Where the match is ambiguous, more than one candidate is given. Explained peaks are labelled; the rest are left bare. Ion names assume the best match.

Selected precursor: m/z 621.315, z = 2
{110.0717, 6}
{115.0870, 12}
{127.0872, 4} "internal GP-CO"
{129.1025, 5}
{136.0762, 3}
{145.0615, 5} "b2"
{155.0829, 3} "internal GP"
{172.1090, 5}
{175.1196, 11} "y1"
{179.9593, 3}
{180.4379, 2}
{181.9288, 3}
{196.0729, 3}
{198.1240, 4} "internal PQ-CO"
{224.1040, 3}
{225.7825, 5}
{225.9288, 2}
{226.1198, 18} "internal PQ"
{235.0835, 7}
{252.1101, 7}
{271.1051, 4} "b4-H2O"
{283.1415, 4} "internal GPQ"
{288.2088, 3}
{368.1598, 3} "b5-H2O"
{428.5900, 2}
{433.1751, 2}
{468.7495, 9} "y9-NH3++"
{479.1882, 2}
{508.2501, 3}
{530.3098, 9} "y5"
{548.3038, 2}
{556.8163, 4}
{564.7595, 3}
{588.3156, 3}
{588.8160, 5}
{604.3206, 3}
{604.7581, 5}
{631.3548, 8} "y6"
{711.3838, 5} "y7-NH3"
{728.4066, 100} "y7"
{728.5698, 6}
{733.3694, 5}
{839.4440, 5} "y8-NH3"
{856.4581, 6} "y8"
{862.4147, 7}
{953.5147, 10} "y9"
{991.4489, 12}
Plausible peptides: {"GSSGPQPTGANIR": "very high, 99%"}
Modified residues: none
Explained intensity: 60%
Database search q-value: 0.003

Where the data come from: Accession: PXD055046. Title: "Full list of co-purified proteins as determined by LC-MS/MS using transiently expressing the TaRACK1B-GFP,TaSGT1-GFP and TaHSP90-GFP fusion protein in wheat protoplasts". Species: Triticum aestivum. Conditions of this sample: material: protoplasts; genotype: transient expression of TaSGT1-GFP; treatment: bait TaSGT1-GFP; time: 16 h after transfection; extract: immunoprecipitation eluate. Protein digestion was performed with trypsin. Tandem mass spectra were obtained by HCD.